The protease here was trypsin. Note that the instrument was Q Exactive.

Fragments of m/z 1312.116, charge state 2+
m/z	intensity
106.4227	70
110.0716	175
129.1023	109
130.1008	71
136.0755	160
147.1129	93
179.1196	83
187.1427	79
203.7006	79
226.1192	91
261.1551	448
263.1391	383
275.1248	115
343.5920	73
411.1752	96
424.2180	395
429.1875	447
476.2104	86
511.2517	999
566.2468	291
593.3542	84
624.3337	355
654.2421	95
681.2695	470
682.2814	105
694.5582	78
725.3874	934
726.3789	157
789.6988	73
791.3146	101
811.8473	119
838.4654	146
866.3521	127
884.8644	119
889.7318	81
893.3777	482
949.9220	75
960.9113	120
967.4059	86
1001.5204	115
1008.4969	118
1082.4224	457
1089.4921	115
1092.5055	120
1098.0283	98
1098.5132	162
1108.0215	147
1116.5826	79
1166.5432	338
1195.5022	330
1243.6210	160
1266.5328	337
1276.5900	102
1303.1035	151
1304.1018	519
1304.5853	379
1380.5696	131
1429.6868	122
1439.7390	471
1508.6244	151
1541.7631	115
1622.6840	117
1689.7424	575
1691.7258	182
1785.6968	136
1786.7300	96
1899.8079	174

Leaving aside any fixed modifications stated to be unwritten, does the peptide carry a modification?
None to report.

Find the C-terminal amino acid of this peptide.
Residue: lysine (K).

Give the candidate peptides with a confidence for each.
YQHHDGQTDIANGANYITLSYNK (confidence 99%)

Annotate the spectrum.
110.0716 (immonium H); 129.1023 (y1-H2O); 136.0755 (immonium Y); 147.1129 (y1); 261.1551 (y2); 275.1248 (HH internal); 411.1752 (b3-H2O); 424.2180 (y3); 429.1875 (b3); 511.2517 (y4); 566.2468 (b4); 624.3337 (y5); 681.2695 (b5); 682.2814 (b12-NH3++); 725.3874 (y6); 811.8473 (b15++); 838.4654 (y7); 866.3521 (b7); 884.8644 (b16-NH3++); 893.3777 (b16++); 949.9220 (b17++); 967.4059 (b8); 1001.5204 (y8); 1082.4224 (b9); 1089.4921 (y20-NH3++); 1098.0283 (y20++); 1166.5432 (y21++); 1195.5022 (b10); 1243.6210 (y11); 1266.5328 (b11); 1303.1035 (p-H2O++); 1380.5696 (b12); 1508.6244 (b14); 1622.6840 (b15)

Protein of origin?
Pectate lyase (pel, B5LZ75), residues 242 to 264 (not unique: other genes encoding it, 2).

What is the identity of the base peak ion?
m/z 511.2517 = y4; the last 4 residues (SYNK), charge 1+.